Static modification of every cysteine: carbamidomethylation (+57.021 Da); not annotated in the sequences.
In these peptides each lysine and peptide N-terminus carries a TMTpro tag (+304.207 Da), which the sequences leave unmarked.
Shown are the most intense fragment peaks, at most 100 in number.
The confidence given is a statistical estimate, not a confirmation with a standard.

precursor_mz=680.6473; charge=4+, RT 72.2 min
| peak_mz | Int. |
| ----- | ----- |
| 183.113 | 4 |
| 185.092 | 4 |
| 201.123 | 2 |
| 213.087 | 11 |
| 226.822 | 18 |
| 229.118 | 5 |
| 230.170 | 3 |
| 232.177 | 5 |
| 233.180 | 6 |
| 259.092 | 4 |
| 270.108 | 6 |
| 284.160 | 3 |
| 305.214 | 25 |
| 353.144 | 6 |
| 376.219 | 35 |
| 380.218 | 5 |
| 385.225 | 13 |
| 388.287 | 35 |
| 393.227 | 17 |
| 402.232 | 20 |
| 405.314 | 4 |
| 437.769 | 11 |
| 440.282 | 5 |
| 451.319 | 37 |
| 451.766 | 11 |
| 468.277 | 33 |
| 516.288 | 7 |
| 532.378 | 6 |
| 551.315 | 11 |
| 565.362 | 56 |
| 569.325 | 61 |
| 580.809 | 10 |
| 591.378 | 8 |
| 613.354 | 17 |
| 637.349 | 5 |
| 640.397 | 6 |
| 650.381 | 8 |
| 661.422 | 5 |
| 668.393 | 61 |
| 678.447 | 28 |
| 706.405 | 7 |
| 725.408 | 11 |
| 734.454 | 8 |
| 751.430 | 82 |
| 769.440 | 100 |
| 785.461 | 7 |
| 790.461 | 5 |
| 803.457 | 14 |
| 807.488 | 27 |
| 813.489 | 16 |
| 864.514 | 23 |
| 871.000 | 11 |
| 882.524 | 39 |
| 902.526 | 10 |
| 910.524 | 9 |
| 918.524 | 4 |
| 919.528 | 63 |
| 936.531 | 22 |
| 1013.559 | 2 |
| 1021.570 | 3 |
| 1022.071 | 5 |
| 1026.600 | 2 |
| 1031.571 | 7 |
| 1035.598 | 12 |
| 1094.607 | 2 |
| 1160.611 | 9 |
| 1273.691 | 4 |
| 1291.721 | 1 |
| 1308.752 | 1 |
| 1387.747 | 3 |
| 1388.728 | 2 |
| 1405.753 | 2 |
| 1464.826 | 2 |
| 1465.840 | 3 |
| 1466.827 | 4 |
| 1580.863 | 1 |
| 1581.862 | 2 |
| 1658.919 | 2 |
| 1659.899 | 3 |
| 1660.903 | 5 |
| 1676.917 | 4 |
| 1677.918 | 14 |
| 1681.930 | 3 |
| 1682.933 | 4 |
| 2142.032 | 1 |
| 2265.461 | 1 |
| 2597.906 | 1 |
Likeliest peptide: YTVTLPDGTKVEELNK [0.99]
Modifications: only the fixed ones
Elemental formula: C104[13C]21H206N22[15N]6O37
Calculated monoisotopic mass: 2718.5625 Da
Precursor mass error: -0.9 ppm
Matched intensity: 74%
Backbone bonds with an ion: 14 of 15
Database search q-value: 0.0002
Order not shown by the fragments: G8-T9
Peak annotations:
183.113: int TV-H2O
185.092: int PD-CO
201.123: int TV
213.087: int PD
229.118: int VE
259.092: int EE
270.108: int PDG
305.214: cleaved tag
440.282: a1
451.319: y1
468.277: b1
532.378: int KV
551.315: b2-H2O
565.362: y2
569.325: b2
591.378: int GTK
613.354: y11+++
640.397: a3
650.381: b3-H2O
661.422: y3-NH3
668.393: b3
678.447: y3
706.405: int DGTK
734.454: y7++
751.430: y15+++
769.440: b4
790.461: y4-NH3
803.457: int PDGTK
807.488: y4
813.489: y9++
864.514: b5-H2O
871.000: y10++
882.524: b5
902.526: int PDGTKV
910.524: y11-H2O++
918.524: y5-H2O
919.528: y11++
936.531: y5
1021.570: b13++
1022.071: b13++ isotope
1026.600: y13++
1035.598: y6
1094.607: b7

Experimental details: Proteins were proteolysed with trypsin. Which instrument? Orbitrap Fusion Lumos.